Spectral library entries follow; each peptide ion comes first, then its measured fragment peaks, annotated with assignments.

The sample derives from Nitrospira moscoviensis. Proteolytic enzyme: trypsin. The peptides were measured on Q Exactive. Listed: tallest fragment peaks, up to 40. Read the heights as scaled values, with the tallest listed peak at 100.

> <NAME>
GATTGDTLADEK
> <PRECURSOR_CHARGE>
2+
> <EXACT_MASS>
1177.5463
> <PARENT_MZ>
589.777
M/Z Abund ion
84.044 26 E-H2O immonium
84.081 45 K-NH3 immonium
86.096 82 L/I immonium
101.071 66 a2
102.055 31 E immonium
129.065 55 b2
129.102 73 y1-H2O
130.086 45 y1-NH3
143.117 67
147.112 62 y1
153.595 17
157.096 36
157.132 25
175.119 93
184.107 30
185.091 61 internal TT-H2O
197.127 32 internal TL-H2O
202.452 17
203.102 38 internal TT
212.102 21 b3-H2O
215.138 33 internal TL
230.113 29 b3
246.155 28
258.143 59 y2-H2O
274.102 28 internal TGD
276.153 64 y2
295.139 25
313.149 39 b4-H2O
345.222 100
391.182 52 y3
462.215 47 y4
480.718 17
507.736 33
571.282 26
676.344 25 y6
677.347 27
733.335 18
848.394 75 y8
949.447 30 y9
1111.848 17
//
Match confidence: high, 99%

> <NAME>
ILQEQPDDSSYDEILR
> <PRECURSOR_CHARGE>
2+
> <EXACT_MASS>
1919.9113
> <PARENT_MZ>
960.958
M/Z Abund ion
153.599 8
170.944 7
199.179 20 a2
227.175 15 b2
230.112 7 internal QE-CO
240.096 14 internal QE-H2O
241.081 20
242.149 19 internal LQ
258.107 25 internal QE
301.057 11
344.647 7
355.234 22 b3
368.155 13 internal QEQ-H2O
369.139 20
371.190 11 internal LQE
379.961 7
386.167 13 internal QEQ
401.285 8 y3
484.273 10 b4
530.330 23 y4
710.318 8 y12-H2O 2+
982.486 17 y8
1097.494 15 y9
1309.584 100 y11
1339.033 8
1421.587 8
1566.689 15 y13
1881.670 10
//
Match confidence: high, 99%

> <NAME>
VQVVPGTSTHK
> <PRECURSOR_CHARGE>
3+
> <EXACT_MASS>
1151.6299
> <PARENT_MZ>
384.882
M/Z Abund ion
84.081 24 K-NH3 immonium
86.097 52
110.071 33 H immonium
117.102 62
129.102 28 y1-H2O
130.086 15 y1-NH3
147.112 24 y1
155.081 15 internal PG
171.148 71 internal VV-CO
182.128 12
183.112 16
185.164 41
194.080 16
199.143 14 internal VV
200.138 31 a2
210.122 21 b2-H2O
211.106 35 b2-NH3
225.042 11
228.133 100 b2
239.091 11
239.115 11 internal TH
266.159 19 y2-H2O
284.171 29 y2
309.191 14 b3-H2O
327.201 45 b3
346.178 13
355.183 45 y7-H2O 2+
364.188 67 y7 2+
426.267 14 b4
472.249 17 y4
556.317 62
563.257 11
573.298 12 y5
581.263 17 internal PGTSTH
599.276 14
612.307 13 y6-H2O
630.317 32 y6
655.390 12
709.358 31 y7-H2O
727.369 62 y7
//
Match confidence: high, 99%

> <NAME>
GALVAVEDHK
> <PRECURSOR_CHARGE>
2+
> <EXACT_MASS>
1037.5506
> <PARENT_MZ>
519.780
M/Z Abund ion
72.081 15 V immonium
73.047 7
84.081 6 K-NH3 immonium
86.097 100 L/I immonium
91.058 16
101.071 8 a2
105.066 6
110.071 13 H immonium
129.102 10 y1-H2O
136.075 4
143.118 5
147.113 5 y1
149.044 10
158.092 6
167.055 40
175.118 34
185.164 11
192.101 16
197.127 9
216.097 11
223.063 5
231.114 11
232.140 5
239.094 10
242.149 33 b3
266.161 6 y2-H2O
271.175 15
274.120 13
281.050 4
284.171 20 y2
299.060 99
344.975 24
359.027 10
399.201 7 y3
415.035 8
502.286 5
552.238 5
627.304 8 y5
698.342 23 y6
797.406 8 y7
//
Match confidence: high, 99%

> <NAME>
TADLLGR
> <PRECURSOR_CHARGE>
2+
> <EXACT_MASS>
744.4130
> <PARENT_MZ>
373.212
M/Z Abund ion
56.050 12
70.066 22
72.081 8
72.288 6
74.060 49 a1
75.056 7
84.045 9
86.097 62 L/I immonium
88.039 8 D immonium
91.058 13
101.071 19
104.053 11
120.080 23
143.117 39 internal LG-CO
145.060 11
145.096 100 a2
147.112 6
158.091 6 y1-NH3
171.112 7 internal LG
173.055 10
173.091 32 b2
175.118 28 y1
201.122 7 internal DL-CO
215.112 8 y2-NH3
229.117 10 internal DL
232.139 16 y2
255.145 6
272.170 23
285.008 5
288.117 10 b3
328.197 6 y3-NH3
345.217 29
355.069 11
371.238 13
430.275 6
458.307 27 y4
518.308 7
573.332 37 y5
575.329 7
644.366 6 y6
//
Match confidence: high, 99%